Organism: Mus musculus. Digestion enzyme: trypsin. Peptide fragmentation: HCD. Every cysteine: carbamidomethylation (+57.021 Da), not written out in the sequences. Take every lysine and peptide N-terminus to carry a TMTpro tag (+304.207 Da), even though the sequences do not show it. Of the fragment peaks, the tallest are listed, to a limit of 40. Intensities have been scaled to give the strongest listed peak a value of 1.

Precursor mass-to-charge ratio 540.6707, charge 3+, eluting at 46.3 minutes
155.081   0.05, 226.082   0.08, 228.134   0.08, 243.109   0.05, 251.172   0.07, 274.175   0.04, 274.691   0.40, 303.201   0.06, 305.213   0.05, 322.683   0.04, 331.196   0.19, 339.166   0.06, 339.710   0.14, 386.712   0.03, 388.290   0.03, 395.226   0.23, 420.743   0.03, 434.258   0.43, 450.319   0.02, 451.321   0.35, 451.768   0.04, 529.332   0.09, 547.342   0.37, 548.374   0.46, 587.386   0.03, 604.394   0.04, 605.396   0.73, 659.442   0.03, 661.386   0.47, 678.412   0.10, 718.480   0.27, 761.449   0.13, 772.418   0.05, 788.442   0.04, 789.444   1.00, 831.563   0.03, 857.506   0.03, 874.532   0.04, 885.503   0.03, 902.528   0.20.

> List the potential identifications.
1) ELNQLLGPK, firm

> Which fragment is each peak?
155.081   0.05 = int(GP), 226.082   0.08 = ?, 228.134   0.08 = int(LN), 243.109   0.05 = int(NQ), 251.172   0.07 = ?, 274.175   0.04 = ?, 274.691   0.40 = y2^2, 303.201   0.06 = y3^2, 305.213   0.05 = intact tag, 322.683   0.04 = ?, 331.196   0.19 = ?, 339.166   0.06 = ?, 339.710   0.14 = ?, 386.712   0.03 = ?, 388.290   0.03 = ?, 395.226   0.23 = ?, 420.743   0.03 = ?, 434.258   0.43 = b1, 450.319   0.02 = ?, 451.321   0.35 = y1, 451.768   0.04 = ?, 529.332   0.09 = b2-18, 547.342   0.37 = b2, 548.374   0.46 = y2, 587.386   0.03 = y3-18, 604.394   0.04 = ?, 605.396   0.73 = y3, 659.442   0.03 = ?, 661.386   0.47 = b3, 678.412   0.10 = ?, 718.480   0.27 = y4, 761.449   0.13 = a4, 772.418   0.05 = b4-17, 788.442   0.04 = ?, 789.444   1.00 = b4, 831.563   0.03 = y5, 857.506   0.03 = ?, 874.532   0.04 = a5, 885.503   0.03 = b5-17, 902.528   0.20 = b5.

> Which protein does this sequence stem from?
N-acyl-aromatic-L-amino acid amidohydrolase (carboxylate-forming) (Acy3, Q91XE4), residues 95 to 103.

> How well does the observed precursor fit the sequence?
Computed m/z 540.6707, giving 0.0 ppm error.